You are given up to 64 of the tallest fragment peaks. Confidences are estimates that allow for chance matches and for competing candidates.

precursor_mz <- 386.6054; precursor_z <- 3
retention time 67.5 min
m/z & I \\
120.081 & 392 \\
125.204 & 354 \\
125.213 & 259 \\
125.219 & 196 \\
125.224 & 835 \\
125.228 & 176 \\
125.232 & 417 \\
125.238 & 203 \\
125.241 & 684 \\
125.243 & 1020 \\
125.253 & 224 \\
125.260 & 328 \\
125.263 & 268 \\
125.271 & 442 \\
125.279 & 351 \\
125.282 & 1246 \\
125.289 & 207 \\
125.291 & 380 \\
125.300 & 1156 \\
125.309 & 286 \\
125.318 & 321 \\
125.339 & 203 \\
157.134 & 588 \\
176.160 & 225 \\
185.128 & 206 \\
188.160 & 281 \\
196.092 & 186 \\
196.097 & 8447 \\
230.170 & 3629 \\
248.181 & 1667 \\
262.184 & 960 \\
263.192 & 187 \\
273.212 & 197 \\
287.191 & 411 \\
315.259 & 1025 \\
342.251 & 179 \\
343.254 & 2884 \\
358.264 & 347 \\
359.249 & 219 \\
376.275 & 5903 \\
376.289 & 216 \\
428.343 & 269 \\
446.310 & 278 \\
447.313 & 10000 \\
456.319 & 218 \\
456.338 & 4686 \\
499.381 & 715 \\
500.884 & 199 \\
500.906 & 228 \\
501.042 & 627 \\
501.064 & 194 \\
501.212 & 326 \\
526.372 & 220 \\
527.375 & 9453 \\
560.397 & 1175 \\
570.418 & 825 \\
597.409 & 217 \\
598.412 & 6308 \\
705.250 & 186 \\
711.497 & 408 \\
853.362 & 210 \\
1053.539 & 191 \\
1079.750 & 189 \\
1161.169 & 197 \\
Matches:
  [TMT6plex]-ILAALAK[TMT6plex] [50%]
  [TMT6plex]-IIAALAK[TMT6plex] [50%]
Ions assigned under the best match: LA-CO internal at 157.13, LA internal at 185.13, cleaved tag at 230.17, a1 at 315.26, b1 at 343.25, y1-H2O at 358.26, y1-NH3 at 359.25, y1 at 376.28, a2 at 428.34, y2 at 447.31, b2 at 456.34, a3 at 499.38, b3 at 527.38, y3 at 560.40, a4 at 570.42, b4 at 598.41, b5 at 711.50

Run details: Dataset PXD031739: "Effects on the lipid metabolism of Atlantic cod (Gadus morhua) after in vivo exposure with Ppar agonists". organism=Gadus morhua. Experimental condition: material: liver. Enzyme: trypsin. Mass spectrometer: Q Exactive. Fragmentation method: HCD.